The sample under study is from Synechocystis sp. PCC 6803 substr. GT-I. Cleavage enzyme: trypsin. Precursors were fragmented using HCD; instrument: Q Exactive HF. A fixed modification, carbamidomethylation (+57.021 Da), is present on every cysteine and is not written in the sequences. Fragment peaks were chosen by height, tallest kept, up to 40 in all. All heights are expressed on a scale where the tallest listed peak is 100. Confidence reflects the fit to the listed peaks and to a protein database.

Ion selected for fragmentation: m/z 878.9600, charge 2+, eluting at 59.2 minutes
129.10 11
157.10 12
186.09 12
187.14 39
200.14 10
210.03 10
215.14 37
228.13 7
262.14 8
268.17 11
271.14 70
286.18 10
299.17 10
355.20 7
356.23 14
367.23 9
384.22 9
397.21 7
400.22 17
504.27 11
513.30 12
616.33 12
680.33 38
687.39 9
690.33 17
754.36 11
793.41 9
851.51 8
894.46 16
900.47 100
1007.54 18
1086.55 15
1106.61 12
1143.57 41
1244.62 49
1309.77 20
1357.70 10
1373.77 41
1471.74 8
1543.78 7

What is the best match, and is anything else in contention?
1. TLANLTGWPLGEIEDK: 0.99

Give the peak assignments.
y1-H2O 129.10
int. AN 186.09
a2 187.14
int. NL-CO 200.14
b2 215.14
int. NL 228.13
y2 262.14
b3-H2O 268.17
b3 286.18
int. LAN 299.17
int. PLGE 397.21
b4 400.22
y4 504.27
b5 513.30
y6 690.33
y8 900.47
y9 1086.55
y10 1143.57
y11 1244.62
y12 1357.70
y13 1471.74

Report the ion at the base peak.
Ion y8 is the peak at m/z 900.47: the last 8 residues (PLGEIEDK), charge 1+.

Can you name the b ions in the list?
b2, b3, b4 and b5.